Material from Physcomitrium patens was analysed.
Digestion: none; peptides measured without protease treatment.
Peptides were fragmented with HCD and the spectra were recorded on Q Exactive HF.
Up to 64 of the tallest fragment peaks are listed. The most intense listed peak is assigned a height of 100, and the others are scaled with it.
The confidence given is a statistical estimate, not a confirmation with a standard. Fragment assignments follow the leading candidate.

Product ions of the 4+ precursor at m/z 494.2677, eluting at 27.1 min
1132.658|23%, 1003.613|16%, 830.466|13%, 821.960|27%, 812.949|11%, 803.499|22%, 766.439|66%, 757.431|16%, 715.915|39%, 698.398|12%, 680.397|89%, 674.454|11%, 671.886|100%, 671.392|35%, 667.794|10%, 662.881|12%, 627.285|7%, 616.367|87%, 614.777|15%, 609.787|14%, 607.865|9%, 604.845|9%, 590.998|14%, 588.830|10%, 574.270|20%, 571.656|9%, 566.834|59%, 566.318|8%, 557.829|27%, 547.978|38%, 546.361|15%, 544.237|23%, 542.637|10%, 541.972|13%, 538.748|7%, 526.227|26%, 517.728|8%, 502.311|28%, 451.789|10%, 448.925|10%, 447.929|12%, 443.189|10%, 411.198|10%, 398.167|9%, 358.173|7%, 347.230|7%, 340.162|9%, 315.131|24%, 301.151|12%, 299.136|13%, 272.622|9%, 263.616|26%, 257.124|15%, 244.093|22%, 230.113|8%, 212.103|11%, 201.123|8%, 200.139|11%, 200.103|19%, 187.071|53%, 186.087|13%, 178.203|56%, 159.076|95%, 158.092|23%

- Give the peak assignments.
  y3 +SIK = 347.23, y5 +KA = 546.36, y6 +K = 674.45, y7 +E = 803.50, y8 2+ +V = 451.79, y9 +T = 1003.61, y9 2+ = 502.31, y10 +E = 1132.66, y10 2+ = 566.83, y11 2+ +V = 616.37, y12 2+ +Q = 680.40, y13 2+ +A = 715.92, y14 2+ +T = 766.44, y15 2+ +Q = 830.47, b2 +DA = 187.07, b3 +G = 244.09, b4 +A = 315.13, b5 +Q = 443.19, b6 +T = 544.24, y4-NH3 2+ = 201.12, y10-H2O 2+ = 557.83, y12-H2O 2+ = 671.39, y12-NH3 2+ = 671.89, y14-H2O 2+ = 757.43, y15-NH3 2+ = 821.96, b6-H2O = 526.23, a2 = 159.08, int. AQ = 200.10, int. KA = 200.14, int. QT-H2O = 212.10, int. QT = 230.11, int. GAQ = 257.12, int. AQT = 301.15, int. GAQT = 358.17

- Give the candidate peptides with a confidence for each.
  DAGAQTAQVETVEKKASIK, probability 0.99

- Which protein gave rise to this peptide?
  Phosphoglycerate kinase (LOC112281452, A9TC11), residues 63 to 81.